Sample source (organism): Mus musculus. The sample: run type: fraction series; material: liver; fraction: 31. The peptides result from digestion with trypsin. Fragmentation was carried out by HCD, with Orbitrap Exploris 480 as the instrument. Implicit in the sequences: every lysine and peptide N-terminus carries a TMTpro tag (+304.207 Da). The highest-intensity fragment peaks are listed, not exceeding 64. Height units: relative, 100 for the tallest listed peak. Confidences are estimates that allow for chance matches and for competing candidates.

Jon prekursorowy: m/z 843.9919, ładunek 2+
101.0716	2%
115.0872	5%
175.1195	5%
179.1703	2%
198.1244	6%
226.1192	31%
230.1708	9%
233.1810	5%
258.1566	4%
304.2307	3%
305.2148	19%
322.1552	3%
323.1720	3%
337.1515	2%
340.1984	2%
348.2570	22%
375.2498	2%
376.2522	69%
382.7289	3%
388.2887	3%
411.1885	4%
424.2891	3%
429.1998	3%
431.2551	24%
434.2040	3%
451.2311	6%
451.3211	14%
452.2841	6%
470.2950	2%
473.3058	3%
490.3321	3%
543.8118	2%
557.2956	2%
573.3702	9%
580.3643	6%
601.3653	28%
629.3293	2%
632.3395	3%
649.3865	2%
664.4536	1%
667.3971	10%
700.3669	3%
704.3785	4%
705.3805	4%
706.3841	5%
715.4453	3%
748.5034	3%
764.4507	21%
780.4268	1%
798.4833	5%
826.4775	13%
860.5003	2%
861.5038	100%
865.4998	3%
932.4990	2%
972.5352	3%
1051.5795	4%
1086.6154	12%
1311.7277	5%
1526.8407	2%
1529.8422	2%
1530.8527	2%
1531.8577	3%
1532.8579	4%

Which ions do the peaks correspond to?
y1 +K = 451.3211, y2 +E = 580.3643, y3 +S = 667.3971, y4 +P = 764.4507, y5 +P = 861.5038, y5++ = 431.2551, y7 +PQ = 1086.6154, y7++ = 543.8118, y9 +PQ = 1311.7277, b1 +A = 376.2522, b2 +P = 473.3058, b3 +Q = 601.3653, b5 +PQ = 826.4775, y3-H2O = 649.3865, y6-NH3 = 972.5352, a1 = 348.2570, a3 = 573.3702, a5 = 798.4833, internal PQ-CO = 198.1244, internal PQ = 226.1192, internal PQP = 323.1720, internal PPSE = 411.1885, internal PQPQ = 451.2311, Imm-Q = 101.0716, tag ion = 305.2148

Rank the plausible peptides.
APQPQPPSEK
Reliability: confident, 99%

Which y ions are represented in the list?
y1, y2, y3, y4, y5, y7 and y9.